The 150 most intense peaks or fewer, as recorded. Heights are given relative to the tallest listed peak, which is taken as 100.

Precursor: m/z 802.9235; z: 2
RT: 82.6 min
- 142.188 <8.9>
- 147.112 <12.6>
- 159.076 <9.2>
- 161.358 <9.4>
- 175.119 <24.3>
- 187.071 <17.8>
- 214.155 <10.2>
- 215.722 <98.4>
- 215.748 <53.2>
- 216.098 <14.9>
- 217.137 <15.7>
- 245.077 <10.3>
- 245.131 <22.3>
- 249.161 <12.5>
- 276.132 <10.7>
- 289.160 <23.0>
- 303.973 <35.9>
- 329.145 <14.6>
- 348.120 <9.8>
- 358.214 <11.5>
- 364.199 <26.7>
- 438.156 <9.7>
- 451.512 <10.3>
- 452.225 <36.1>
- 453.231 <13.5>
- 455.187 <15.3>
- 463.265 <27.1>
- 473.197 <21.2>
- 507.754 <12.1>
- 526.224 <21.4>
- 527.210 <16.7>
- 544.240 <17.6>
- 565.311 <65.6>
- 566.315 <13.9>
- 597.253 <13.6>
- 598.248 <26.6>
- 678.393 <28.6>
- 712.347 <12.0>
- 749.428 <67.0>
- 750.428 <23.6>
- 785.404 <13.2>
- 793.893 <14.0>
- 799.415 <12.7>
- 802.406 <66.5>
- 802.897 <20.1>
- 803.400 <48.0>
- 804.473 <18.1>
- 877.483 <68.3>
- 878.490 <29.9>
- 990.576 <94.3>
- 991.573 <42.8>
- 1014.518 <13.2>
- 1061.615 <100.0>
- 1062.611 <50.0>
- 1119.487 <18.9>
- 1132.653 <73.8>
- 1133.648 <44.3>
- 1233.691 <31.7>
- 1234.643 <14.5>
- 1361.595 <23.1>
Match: ADANTAALQAILYNR
Reliability: confident
Modifications: none | Formula: C69H113N21O23 | Precursor error: +0.4 ppm | Backbone bonds with an ion: 12 of 14 | Precursor neutral mass: 1603.832 Da
Explained peaks:
159.076	a2
175.119	y1
187.071	b2
216.098	int NT
289.160	y2
452.225	y3
453.231	y3 13C
455.187	b5-H2O
473.197	b5
526.224	b6-H2O
527.210	b6-NH3
544.240	b6
565.311	y4
566.315	y4 13C
597.253	b7-H2O
598.248	b7-NH3
678.393	y5
749.428	y6
750.428	y6 13C
877.483	y7
878.490	y7 13C
990.576	y8
991.573	y8 13C
1061.615	y9
1062.611	y9 13C
1132.653	y10
1133.648	y10 13C
1233.691	y11

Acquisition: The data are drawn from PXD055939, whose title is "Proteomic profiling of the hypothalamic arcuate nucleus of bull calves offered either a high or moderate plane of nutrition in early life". Species of origin: Bos taurus. Experimental condition: material: hypothalamic arcuate nucleus. The peptides come from proteins digested with trypsin. Mass spectrometer Q Exactive HF, fragmentation HCD.